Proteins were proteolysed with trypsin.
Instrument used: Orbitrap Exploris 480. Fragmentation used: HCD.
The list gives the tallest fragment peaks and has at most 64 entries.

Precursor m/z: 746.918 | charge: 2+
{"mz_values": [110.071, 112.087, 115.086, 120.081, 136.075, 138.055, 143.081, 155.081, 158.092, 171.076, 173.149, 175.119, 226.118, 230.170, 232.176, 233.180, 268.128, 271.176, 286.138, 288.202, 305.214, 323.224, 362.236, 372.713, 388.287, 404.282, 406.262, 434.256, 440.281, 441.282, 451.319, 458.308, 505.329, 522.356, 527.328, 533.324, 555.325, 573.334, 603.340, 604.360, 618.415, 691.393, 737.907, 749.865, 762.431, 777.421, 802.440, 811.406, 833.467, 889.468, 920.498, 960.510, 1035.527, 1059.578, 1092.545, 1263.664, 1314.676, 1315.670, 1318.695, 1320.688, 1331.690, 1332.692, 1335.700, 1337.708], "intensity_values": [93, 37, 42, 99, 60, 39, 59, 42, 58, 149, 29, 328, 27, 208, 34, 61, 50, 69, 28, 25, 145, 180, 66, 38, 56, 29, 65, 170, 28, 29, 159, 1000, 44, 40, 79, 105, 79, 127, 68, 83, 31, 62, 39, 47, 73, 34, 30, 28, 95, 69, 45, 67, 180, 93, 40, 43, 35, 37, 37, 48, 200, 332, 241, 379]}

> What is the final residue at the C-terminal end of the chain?
That is arginine (R).

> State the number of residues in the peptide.
Peptide length = 12 residues.

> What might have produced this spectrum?
[TMTpro]-EVASAASDGLLR
Match confidence: secure, 99%
Lower-ranked matches: none in contention

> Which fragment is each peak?
mz,ion
112.09,immonium R-NH3
115.09,internal AA-CO
143.08,internal AA
158.09,y1-NH3
175.12,y1
271.18,y2-NH3
286.14,internal DGL
288.20,y2
305.21,tag ion
406.26,a1
434.26,b1
441.28,y4-NH3
458.31,y4
505.33,a2
533.32,b2
555.33,y5-H2O
573.33,y5
604.36,b3
691.39,b4
737.91,p-H2O²⁺
762.43,b5
802.44,y8
833.47,b6
889.47,y9
920.50,b7
960.51,y10
1035.53,b8
1059.58,y11
1092.55,b9